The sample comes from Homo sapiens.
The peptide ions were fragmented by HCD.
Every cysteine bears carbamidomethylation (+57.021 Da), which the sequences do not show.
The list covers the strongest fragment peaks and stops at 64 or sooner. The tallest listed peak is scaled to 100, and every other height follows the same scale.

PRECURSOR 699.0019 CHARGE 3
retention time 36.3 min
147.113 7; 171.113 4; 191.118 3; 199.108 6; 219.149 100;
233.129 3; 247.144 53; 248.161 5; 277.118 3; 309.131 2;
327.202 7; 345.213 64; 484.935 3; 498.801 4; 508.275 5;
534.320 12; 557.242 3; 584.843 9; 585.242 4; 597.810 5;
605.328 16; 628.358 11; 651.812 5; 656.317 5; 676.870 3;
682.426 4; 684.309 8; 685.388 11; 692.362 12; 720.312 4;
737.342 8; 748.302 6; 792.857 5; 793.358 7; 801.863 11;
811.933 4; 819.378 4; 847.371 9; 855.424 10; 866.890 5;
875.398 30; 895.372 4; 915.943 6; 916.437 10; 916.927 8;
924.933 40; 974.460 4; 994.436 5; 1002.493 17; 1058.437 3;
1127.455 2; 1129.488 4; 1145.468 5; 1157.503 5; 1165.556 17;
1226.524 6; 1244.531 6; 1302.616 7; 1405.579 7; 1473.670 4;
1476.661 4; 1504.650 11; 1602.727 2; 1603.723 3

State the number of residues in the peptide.
Its length is 17 residues.

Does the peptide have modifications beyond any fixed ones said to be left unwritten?
Negative.

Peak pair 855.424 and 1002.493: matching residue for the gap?
Gap 147.069: phenylalanine (F), residue mass 147.068.

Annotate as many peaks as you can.
y1 +K at 147.113 | y2 +T at 248.161 | y3 +P at 345.213 | y4 +Y at 508.275 | y5 +P at 605.328 | y6 +S at 692.362 | y7 +Y at 855.424 | y8 +F at 1002.493 | y9 +Y at 1165.556 | y10 +H at 1302.616 | y10++ at 651.812 | y12 +GN at 1473.670 | y12++ at 737.342 | y13 +E at 1602.727 | y13++ at 801.863 | y14++ +F at 875.398 | y15++ +V at 924.933 | y16++ +V at 974.460 | b2 +FV at 247.144 | y3-H2O at 327.202 | y13-H2O++ at 792.857 | y13-NH3++ at 793.358 | b14-H2O++ at 866.890 | a2 at 219.149 | PT-CO internal at 171.113 | PT internal at 199.108 | FE internal at 277.118 | GNH internal at 309.131 | y13 M+1 at 1603.723

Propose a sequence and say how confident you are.
FVVFEGNHYFYSPYPTK - very strong

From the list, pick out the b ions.
b2.